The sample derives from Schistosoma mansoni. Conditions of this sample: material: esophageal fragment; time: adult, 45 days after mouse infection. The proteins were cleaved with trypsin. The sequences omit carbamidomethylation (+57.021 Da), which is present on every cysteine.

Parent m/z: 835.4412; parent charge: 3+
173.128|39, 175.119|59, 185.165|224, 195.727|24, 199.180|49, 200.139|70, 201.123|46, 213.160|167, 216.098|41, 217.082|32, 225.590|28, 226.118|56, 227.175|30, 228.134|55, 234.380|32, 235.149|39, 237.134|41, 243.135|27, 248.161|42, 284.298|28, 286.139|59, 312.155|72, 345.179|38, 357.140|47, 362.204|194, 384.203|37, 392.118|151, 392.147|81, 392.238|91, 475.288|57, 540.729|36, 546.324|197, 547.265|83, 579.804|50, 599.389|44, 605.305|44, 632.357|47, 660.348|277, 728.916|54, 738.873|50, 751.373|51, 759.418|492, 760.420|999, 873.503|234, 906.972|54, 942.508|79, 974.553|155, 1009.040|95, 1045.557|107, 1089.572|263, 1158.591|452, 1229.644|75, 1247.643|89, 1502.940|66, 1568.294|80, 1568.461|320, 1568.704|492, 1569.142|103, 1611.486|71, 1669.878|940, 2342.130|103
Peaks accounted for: 760.420 is y7, 759.418 is b6, 1158.591 is b11, 660.348 is b5, 1089.572 is y10, 873.503 is y8, 185.165 is a2, 546.324 is y5, 362.204 is y3, 213.160 is b2, 974.553 is y9, 1247.643 is y12, 547.265 is internal-YFHV, 1229.644 is y12-H2O, 200.139 is internal-LN-CO, 286.139 is internal-VDA, 475.288 is y4, 228.134 is internal-LN, 579.804 is b11^2+, 632.357 is a5, 248.161 is y2, 237.134 is internal-HV, 216.098 is internal-NT, 345.179 is y3-NH3, 384.203 is internal-FHV, 217.082 is internal-DT
Likeliest peptide: VLYFHVPSSAGVSADTIVDALNTK
Match probability: 0.99
Modifications: none
Precursor error: +2.4 ppm
Intensity explained: 55%
Bond coverage: 13 of 23
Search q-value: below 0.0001
Measured neutral mass: 2503.302 Da
Residues the ladder does not order: V1-L2, Y3-H5, P7-G11, S13-A14, V18-D19, T23-K24